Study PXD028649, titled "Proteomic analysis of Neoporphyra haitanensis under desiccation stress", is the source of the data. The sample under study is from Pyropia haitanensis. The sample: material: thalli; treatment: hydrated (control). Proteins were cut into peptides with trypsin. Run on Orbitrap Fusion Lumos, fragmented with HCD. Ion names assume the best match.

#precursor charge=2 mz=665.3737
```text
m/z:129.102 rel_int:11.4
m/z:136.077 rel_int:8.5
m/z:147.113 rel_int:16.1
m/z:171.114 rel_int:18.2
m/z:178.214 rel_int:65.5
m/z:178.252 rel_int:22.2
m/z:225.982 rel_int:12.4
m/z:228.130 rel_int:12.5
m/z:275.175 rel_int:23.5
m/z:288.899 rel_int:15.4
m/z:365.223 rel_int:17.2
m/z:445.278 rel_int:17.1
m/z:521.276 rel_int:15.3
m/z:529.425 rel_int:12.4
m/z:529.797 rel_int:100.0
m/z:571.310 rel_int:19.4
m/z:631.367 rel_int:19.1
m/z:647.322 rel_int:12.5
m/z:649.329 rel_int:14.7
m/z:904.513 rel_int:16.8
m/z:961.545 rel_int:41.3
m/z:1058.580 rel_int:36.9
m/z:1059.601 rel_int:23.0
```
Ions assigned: 147.113 (y1); 275.175 (y2); 445.278 (y4); 631.367 (y6); 904.513 (y9); 961.545 (y10); 1058.580 (y11); 529.797 (y11++); 171.114 (b2); 129.102 (y1-H2O); 521.276 (y11-NH3++); 571.310 (y12-H2O++)
Likeliest peptide: LGTPGSSVSVAVQK 99%
Modified residues: none | Molecular formula: C57H100N16O20 | Explained intensity: 61% | Bond coverage: 8 of 13 | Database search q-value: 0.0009 | Order not fixed by the main ion series: L1-G2, S6-V8, S9-V10, A11-V12